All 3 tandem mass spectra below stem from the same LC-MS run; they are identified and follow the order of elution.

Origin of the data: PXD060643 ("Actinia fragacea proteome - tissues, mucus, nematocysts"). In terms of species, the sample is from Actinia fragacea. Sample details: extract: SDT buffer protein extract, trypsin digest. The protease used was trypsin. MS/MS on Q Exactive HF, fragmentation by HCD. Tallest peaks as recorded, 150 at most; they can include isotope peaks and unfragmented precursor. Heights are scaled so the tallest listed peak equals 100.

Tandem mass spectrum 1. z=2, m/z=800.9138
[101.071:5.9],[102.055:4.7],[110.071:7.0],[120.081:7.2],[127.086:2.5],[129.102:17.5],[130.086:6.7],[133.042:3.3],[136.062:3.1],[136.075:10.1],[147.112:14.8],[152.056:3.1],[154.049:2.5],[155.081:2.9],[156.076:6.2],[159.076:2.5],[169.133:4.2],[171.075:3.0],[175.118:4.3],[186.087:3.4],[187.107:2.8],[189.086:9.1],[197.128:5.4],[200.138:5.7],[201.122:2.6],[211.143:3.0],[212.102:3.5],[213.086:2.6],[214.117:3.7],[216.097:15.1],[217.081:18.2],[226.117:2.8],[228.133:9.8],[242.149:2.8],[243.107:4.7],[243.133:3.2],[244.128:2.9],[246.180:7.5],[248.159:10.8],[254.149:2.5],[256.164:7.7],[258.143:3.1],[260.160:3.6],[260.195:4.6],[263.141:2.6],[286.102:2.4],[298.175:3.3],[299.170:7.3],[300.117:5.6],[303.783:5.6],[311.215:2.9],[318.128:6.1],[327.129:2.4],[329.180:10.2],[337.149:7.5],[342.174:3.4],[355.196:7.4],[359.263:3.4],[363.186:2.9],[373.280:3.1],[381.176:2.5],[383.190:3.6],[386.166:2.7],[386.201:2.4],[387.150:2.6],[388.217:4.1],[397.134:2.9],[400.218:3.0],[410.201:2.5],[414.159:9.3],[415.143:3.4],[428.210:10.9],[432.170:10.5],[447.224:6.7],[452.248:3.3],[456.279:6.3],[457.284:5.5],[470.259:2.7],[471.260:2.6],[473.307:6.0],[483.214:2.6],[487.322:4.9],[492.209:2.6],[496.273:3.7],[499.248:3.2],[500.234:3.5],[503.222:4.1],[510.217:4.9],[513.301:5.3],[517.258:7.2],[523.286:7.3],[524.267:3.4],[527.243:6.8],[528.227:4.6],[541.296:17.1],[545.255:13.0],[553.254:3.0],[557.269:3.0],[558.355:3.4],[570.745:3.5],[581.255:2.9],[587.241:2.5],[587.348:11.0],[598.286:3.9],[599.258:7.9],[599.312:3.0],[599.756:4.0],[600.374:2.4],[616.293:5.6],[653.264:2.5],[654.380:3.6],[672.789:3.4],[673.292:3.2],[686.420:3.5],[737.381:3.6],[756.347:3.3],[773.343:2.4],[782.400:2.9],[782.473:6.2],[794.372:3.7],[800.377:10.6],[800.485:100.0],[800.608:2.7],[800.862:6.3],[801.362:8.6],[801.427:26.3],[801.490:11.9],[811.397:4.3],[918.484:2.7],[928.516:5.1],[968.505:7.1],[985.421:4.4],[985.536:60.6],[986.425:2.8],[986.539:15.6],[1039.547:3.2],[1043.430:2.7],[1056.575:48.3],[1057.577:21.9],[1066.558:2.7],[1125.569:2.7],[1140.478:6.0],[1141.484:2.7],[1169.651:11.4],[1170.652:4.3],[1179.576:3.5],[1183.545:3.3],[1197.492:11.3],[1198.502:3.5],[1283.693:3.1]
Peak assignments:
m/z 147.112: y1
m/z 246.180: y2
m/z 359.263: y3
m/z 473.307: y4
m/z 587.348: y5
m/z 686.420: y6
m/z 928.516: y8
m/z 985.536: y9
m/z 1056.575: y10
m/z 1169.651: y11
m/z 1283.693: y12
m/z 217.081: b2
m/z 318.128: b3
m/z 432.170: b4
m/z 545.255: b5
m/z 616.293: b6
m/z 129.102: y1-H2O
m/z 130.086: y1-NH3
m/z 456.279: y4-NH3
m/z 968.505: y9-NH3
m/z 1039.547: y10-NH3
m/z 300.117: b3-H2O
m/z 414.159: b4-H2O
m/z 415.143: b4-NH3
m/z 527.243: b5-H2O
m/z 528.227: b5-NH3
m/z 598.286: b6-H2O
m/z 599.258: b6-NH3
m/z 189.086: a2
m/z 517.258: a5
m/z 186.087: int GQ
m/z 200.138: int NL-CO
m/z 214.117: int NV
m/z 216.097: int TN
m/z 228.133: int NL
m/z 242.149: int LAG
m/z 243.107: int QN
m/z 299.170: int NLA
m/z 329.180: int TNL
m/z 342.174: int QNV
m/z 400.218: int TNLA
m/z 101.071: immonium Q
m/z 102.055: immonium E
m/z 986.539: y9 13C
m/z 1057.577: y10 13C
m/z 1170.652: y11 13C
Call: SETNLAGQNVNNLVK [0.99]

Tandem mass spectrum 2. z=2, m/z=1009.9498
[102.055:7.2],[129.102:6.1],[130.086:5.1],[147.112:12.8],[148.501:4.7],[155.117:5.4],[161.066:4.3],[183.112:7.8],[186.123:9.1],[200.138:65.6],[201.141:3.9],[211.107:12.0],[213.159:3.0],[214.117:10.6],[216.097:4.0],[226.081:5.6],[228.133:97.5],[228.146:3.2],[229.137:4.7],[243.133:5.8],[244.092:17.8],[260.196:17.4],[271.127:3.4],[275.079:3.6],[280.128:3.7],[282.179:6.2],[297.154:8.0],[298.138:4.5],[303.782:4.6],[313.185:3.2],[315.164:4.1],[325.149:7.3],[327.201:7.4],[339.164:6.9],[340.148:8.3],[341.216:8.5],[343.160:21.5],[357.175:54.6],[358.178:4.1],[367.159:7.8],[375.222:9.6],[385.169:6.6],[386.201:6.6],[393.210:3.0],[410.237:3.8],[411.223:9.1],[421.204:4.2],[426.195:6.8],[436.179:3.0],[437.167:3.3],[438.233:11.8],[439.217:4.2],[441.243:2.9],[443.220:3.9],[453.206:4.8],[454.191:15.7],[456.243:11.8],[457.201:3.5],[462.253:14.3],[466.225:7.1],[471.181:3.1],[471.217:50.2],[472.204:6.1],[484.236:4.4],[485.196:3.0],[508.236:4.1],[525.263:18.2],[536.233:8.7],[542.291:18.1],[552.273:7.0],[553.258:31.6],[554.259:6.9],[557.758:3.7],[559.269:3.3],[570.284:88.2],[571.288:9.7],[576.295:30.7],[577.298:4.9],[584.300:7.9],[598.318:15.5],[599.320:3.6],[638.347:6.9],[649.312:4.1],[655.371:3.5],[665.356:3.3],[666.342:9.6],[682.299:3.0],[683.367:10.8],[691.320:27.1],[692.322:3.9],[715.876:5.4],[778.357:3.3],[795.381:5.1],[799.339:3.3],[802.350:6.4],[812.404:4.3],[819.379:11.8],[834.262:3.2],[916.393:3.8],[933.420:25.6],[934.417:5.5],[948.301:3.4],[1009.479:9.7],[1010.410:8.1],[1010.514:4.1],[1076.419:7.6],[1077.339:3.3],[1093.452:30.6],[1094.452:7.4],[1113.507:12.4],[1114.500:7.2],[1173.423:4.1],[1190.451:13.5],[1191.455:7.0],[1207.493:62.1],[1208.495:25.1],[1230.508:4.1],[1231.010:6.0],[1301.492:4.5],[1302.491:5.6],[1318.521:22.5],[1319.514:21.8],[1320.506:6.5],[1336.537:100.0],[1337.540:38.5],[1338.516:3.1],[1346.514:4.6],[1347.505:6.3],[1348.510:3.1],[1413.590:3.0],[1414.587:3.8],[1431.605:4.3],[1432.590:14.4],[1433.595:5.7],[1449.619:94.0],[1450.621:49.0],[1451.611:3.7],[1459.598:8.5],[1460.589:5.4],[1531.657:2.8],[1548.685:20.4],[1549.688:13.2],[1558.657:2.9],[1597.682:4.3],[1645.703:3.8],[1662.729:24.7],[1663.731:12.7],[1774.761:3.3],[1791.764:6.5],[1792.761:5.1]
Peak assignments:
m/z 147.112: y1
m/z 260.196: y2
m/z 375.222: y3
m/z 462.253: y4
m/z 576.295: y5
m/z 691.320: y6
m/z 819.379: y7
m/z 933.420: y8
m/z 1093.452: y9
m/z 1207.493: y10
m/z 1336.537: y11
m/z 1449.619: y12
m/z 1548.685: y13
m/z 1662.729: y14
m/z 1791.764: y15
m/z 228.133: b2
m/z 357.175: b3
m/z 471.217: b4
m/z 570.284: b5
m/z 683.367: b6
m/z 812.404: b7
m/z 129.102: y1-H2O
m/z 130.086: y1-NH3
m/z 559.269: y5-NH3
m/z 802.350: y7-NH3
m/z 916.393: y8-NH3
m/z 1076.419: y9-NH3
m/z 1318.521: y11-H2O
m/z 1431.605: y12-H2O
m/z 1432.590: y12-NH3
m/z 1531.657: y13-NH3
m/z 1645.703: y14-NH3
m/z 211.107: b2-NH3
m/z 339.164: b3-H2O
m/z 340.148: b3-NH3
m/z 453.206: b4-H2O
m/z 454.191: b4-NH3
m/z 552.273: b5-H2O
m/z 553.258: b5-NH3
m/z 665.356: b6-H2O
m/z 666.342: b6-NH3
m/z 795.381: b7-NH3
m/z 200.138: a2
m/z 443.220: a4
m/z 542.291: a5
m/z 655.371: a6
m/z 186.123: int NV-CO
m/z 213.159: int VI
m/z 214.117: int NV
m/z 216.097: int EN-CO
m/z 226.081: int EN-H2O
m/z 243.133: int LE
m/z 244.092: int EN
m/z 275.079: int NC(cam)
m/z 325.149: int ENV-H2O
m/z 327.201: int NVI
m/z 343.160: int ENV
m/z 456.243: int LENV
m/z 102.055: immonium E
m/z 201.141: a2 13C
m/z 229.137: b2 13C
m/z 358.178: b3 13C
m/z 554.259: b5-NH3 13C
m/z 571.288: b5 13C
m/z 577.298: y5 13C
m/z 692.322: y6 13C
m/z 934.417: y8 13C
m/z 1094.452: y9 13C
m/z 1208.495: y10 13C
m/z 1319.514: y11-H2O 13C
m/z 1337.540: y11 13C
m/z 1433.595: y12-NH3 13C
m/z 1450.621: y12 13C
m/z 1549.688: y13 13C
m/z 1663.731: y14 13C
m/z 1792.761: y15 13C
Call: NLENVIENC(cam)NQDNSDLK [0.99]

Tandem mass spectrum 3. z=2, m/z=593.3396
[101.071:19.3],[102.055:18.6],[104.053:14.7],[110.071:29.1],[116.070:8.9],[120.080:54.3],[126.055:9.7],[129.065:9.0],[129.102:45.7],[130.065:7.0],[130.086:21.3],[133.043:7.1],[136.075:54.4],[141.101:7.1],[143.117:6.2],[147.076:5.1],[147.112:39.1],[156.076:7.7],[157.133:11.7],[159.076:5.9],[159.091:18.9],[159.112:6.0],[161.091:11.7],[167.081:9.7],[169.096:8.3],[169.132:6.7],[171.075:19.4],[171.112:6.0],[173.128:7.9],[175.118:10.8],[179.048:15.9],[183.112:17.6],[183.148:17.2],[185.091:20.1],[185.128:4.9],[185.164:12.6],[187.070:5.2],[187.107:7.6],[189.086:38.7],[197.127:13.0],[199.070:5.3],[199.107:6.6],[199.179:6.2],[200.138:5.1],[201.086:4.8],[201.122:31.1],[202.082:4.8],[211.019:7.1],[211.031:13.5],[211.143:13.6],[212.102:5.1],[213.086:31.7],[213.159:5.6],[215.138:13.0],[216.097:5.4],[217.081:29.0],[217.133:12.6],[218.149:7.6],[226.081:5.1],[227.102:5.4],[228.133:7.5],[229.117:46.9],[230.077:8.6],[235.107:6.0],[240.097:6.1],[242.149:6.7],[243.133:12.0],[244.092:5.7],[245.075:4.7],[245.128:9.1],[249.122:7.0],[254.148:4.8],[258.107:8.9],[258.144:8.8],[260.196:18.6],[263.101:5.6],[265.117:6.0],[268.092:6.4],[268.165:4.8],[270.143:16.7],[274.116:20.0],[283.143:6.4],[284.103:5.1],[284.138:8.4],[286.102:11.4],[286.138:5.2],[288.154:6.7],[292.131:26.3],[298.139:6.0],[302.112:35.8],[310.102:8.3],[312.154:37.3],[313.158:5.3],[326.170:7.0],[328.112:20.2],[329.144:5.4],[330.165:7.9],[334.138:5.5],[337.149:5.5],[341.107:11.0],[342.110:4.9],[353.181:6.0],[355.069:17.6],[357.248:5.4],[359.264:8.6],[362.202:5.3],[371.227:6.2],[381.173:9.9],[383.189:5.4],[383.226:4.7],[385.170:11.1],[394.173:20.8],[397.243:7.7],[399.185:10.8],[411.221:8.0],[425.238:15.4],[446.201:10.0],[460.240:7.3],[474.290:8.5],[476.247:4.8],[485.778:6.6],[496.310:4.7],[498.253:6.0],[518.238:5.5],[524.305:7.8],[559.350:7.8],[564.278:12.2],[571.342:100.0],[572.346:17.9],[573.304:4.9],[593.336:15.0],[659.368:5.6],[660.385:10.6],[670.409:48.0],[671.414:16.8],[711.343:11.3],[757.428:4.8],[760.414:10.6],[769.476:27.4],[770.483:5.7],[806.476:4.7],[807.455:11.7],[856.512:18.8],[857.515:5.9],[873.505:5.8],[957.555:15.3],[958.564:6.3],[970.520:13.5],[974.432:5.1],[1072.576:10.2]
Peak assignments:
m/z 147.112: y1
m/z 260.196: y2
m/z 359.264: y3
m/z 474.290: y4
m/z 571.342: y5
m/z 670.409: y6
m/z 769.476: y7
m/z 856.512: y8
m/z 957.555: y9
m/z 1072.576: y10
m/z 229.117: b2
m/z 330.165: b3
m/z 129.102: y1-H2O
m/z 130.086: y1-NH3
m/z 312.154: b3-H2O
m/z 399.185: b4-H2O
m/z 498.253: b5-H2O
m/z 201.122: a2
m/z 593.336: parent++
m/z 270.143: int TSV-H2O
m/z 288.154: int TSV
m/z 383.226: int SVVP
m/z 411.221: int VVPD
m/z 425.238: int PDVI
m/z 313.158: b3-H2O 13C
m/z 572.346: y5 13C
m/z 671.414: y6 13C
m/z 770.483: y7 13C
m/z 857.515: y8 13C
m/z 958.564: y9 13C
Call: LDTSVVPDVIK [0.99]